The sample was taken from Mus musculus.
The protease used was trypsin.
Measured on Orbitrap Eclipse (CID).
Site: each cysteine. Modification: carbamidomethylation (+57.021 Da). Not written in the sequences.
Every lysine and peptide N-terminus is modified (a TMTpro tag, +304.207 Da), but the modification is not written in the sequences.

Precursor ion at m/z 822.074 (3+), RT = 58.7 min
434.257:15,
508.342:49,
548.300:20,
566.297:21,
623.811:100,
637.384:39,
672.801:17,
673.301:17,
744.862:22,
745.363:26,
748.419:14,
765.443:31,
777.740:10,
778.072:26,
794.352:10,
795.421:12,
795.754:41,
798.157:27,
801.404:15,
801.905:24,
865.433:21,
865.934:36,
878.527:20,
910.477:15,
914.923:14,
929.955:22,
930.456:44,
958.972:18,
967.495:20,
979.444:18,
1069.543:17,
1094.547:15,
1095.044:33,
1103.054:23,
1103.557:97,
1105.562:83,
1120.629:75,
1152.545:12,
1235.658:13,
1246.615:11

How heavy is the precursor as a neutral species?
Evaluating 3 × (m/z − 1.00728) gives 2463.200 Da.

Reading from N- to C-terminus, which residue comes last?
Lysine [K].

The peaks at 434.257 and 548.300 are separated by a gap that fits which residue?
The spacing comes out at 114.043. That corresponds to asparagine (N), residue mass 114.043.

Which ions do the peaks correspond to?
434.257,b(1)
508.342,y(2)
548.300,b(2)
566.297,b(7)-98^2
623.811,b(8)-98^2
637.384,y(3)
672.801,b(8)^2
673.301,b(8)^2 iso1
744.862,b(10)-98^2
745.363,b(10)-98^2 iso1
748.419,y(4)-17
765.443,y(4)
801.404,b(11)-98^2
801.905,b(11)-98^2 iso1
865.433,b(12)-98^2
865.934,b(12)-98^2 iso1
878.527,y(5)
929.955,b(13)-98^2
930.456,b(13)-98^2 iso1
958.972,y(13)^2
1120.629,y(7)
1235.658,y(8)
1246.615,b(8)-98

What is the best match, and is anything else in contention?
{"ENPRNFS(ph)DNQLQEGK": "99%"}